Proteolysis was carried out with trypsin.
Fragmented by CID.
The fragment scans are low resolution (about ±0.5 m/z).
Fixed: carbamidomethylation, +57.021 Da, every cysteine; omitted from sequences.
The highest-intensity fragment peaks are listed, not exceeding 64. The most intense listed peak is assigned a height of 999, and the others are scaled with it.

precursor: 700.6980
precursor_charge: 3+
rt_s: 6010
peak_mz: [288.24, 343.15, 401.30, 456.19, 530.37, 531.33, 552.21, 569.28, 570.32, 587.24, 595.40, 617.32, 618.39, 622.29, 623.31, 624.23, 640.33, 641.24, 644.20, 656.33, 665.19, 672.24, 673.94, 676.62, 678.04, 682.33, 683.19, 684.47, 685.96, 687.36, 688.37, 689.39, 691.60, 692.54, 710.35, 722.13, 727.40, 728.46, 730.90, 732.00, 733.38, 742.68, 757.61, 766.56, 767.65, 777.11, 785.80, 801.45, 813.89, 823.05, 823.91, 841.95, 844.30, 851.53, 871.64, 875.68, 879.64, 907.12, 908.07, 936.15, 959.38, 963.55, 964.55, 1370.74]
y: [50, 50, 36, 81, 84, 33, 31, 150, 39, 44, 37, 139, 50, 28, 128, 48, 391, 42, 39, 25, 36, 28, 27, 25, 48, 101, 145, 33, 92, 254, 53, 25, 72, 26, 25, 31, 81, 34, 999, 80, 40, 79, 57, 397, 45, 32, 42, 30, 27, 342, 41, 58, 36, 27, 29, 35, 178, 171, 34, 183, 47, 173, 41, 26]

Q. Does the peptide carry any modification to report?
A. Modifications to report: none.

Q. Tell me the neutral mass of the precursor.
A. 2099.072 Da, i.e. (m/z − 1.00728) × 3.

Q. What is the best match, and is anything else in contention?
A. DNLLLASPGSSDEALSEILR (99%)

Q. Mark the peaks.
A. 288.24 is y2, 343.15 is b3, 401.30 is y3, 456.19 is b4, 530.37 is y4, 531.33 is y4 M+1, 569.28 is b5, 570.32 is b5 M+1, 617.32 is y5, 618.39 is y5 M+1, 622.29 is b6-H2O, 623.31 is b6-NH3, 624.23 is b6-NH3 M+1, 640.33 is b6, 685.96 is b14(2+), 687.36 is y13(2+), 710.35 is b7-NH3, 727.40 is b7, 728.46 is b7 M+1, 730.90 is y14(2+), 733.38 is b15-H2O(2+), 766.56 is y15(2+), 801.45 is y7, 823.05 is y16(2+), 879.64 is y17(2+), 907.12 is b18(2+), 936.15 is y18(2+), 963.55 is b19(2+), 1370.74 is b14

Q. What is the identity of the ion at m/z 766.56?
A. For m/z 766.56, the assignment is y15(2+): the last 15 residues (ASPGSSDEALSEILR), charge 2+.